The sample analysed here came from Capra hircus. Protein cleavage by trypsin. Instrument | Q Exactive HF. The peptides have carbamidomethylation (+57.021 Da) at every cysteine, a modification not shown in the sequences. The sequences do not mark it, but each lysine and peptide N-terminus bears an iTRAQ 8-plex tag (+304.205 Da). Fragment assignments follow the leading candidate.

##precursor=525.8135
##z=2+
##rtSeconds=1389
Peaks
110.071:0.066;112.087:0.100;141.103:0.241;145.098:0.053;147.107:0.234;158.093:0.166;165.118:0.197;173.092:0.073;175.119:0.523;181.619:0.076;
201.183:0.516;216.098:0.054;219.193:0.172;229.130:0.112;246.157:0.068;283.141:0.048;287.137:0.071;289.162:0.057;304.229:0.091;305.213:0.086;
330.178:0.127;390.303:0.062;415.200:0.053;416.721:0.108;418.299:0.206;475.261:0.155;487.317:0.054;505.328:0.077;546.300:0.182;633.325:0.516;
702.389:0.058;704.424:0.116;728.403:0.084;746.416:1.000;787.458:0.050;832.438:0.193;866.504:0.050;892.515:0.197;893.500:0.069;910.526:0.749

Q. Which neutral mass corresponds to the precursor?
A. 1049.612 Da, obtained as 2 × (m/z − 1.00728).

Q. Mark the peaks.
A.
175.119,y1
246.157,y2
475.261,y5
546.300,y6
633.325,y7
418.299,b1
505.328,b2
704.424,b5
158.093,y1-NH3
229.130,y2-NH3
330.178,y3-NH3
487.317,b2-H2O
787.458,b6-H2O
390.303,a1
216.098,int SAG
287.137,int SAGA
112.087,immonium R-NH3
305.213,whole tag

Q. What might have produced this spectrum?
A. LSAGATAR
Probability correct: 99%

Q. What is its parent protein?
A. Basement membrane-specific heparan sulfate proteoglycan core protein (A0A8C2SDJ3), residues 3341 to 3348.

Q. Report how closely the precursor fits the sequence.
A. The calculated m/z is 525.8141, so the error is -1.1 ppm.

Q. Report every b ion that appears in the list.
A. b1, b2 and b5.

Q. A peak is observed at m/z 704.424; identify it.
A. The peak at m/z 704.424 is assigned to b5, which represents the first 5 residues (LSAGA), charge 1+.